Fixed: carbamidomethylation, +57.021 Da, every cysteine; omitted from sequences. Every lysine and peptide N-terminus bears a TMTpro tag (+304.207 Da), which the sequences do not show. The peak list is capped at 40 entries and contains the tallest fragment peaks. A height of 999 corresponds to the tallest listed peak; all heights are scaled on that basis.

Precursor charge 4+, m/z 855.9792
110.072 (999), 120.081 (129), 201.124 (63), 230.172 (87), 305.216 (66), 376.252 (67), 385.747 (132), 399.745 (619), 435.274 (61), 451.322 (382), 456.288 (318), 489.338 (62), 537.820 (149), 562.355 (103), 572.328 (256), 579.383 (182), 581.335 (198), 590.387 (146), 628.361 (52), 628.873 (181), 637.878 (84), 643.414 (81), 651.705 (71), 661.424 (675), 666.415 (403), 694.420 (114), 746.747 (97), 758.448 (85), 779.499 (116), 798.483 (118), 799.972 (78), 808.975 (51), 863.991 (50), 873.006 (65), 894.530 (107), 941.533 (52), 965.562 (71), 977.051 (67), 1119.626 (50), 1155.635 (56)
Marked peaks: 451.32 (y1+ +K), 579.38 (y2+ +Q), 666.42 (y3+ +S), 779.50 (y4+ +L), 894.53 (y5+ +D), 965.56 (y6+ +A), 376.25 (b1+ +A), 489.34 (b2+ +L), 590.39 (b3+ +T), 661.42 (b4+ +A), 798.48 (b5+ +H), 399.75 (b5++), 456.29 (b6++ +L), 537.82 (b7++ +Y), 581.34 (b8++ +S), 637.88 (b9++ +L), 694.42 (b10++ +L), 758.45 (b11++ +Q), 808.98 (b12++ +T), 873.01 (b13++ +Q), 941.53 (b14++ +H), 977.05 (b15++ +A), 651.71 (b15+++), 1119.63 (b18++ +LGD), 746.75 (b18+++), 562.36 (y2-NH3+), 643.41 (b4-H2O+), 572.33 (b8-H2O++), 628.87 (b9-H2O++), 799.97 (b12-H2O++), 863.99 (b13-H2O++), 201.12 (internal-SL), 110.07 (immonium H), 120.08 (immonium F), 305.22 (intact tag)
Top candidate: ALTAHLYSLLQTQHALGDAFADLSQK
ID confidence: 99%
PTMs: only the fixed ones; Elemental formula: C142[13C]14H248N36[15N]4O45; Precursor mass error: +5.2 ppm; Share of listed intensity explained: 94%; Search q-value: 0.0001; Organism: Mus musculus; Measured neutral mass: 3419.888 Da

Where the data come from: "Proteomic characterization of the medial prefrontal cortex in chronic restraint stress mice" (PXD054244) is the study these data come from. Sample from Mus musculus. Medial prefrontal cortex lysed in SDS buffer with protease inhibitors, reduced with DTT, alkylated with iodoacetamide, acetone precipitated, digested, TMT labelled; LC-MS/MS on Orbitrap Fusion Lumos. Recorded for this sample: material: medial prefrontal cortex. Proteins were digested with trypsin. The data come from Orbitrap Fusion Lumos.